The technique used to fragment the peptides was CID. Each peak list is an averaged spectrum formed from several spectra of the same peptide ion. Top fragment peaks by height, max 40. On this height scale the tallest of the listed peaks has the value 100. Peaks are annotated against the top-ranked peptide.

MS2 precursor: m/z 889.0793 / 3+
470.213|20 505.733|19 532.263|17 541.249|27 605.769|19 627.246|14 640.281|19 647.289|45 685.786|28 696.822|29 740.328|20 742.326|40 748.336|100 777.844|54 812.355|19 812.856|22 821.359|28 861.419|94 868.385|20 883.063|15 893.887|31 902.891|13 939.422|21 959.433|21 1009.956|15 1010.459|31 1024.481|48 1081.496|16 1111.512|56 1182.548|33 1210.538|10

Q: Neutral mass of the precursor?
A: Mass (neutral) 2664.216 Da, computed as (m/z − 1.00728) × 3.

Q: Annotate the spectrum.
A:
ion	m/z
y4	532.26
y5 +D	647.29
y6 +T	748.34
y7 +I	861.42
y8 +Y	1024.48
y9 +S	1111.51
y10 +A	1182.55
b6	627.25
b7 +L	740.33
b8 +Q	868.39
b9 +A	939.42
b9²⁺	470.21
b10 +A	1010.46
b10²⁺	505.73
b11 +A	1081.50
b11²⁺	541.25
b12 +E	1210.54
b12²⁺	605.77
b13²⁺ +C(cam)	685.79
b14²⁺ +L	742.33
b15²⁺ +A	777.84
b16²⁺ +S	821.36
b17²⁺ +Y	902.89
b18²⁺ +I	959.43
b19²⁺ +T	1009.96
b16-H2O²⁺	812.36
b17-H2O²⁺	893.89
precursor-H2O³⁺	883.06
b16-H2O²⁺ M+1	812.86

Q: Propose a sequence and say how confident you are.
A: {"HVSDGMLQAAAEC(cam)LASYITDDEIR": "99%"}

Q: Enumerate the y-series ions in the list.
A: y4, y5, y6, y7, y8, y9 and y10.

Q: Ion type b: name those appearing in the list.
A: b6, b7, b8, b9, b10, b11, b12, b13, b14, b15, b16, b17, b18 and b19.

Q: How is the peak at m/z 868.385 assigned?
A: The signal at m/z 868.385 is annotated b8: the first 8 residues (HVSDGMLQ), charge 1+.

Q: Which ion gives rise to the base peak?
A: The peak at m/z 748.336 is y6: the last 6 residues (TDDEIR), charge 1+.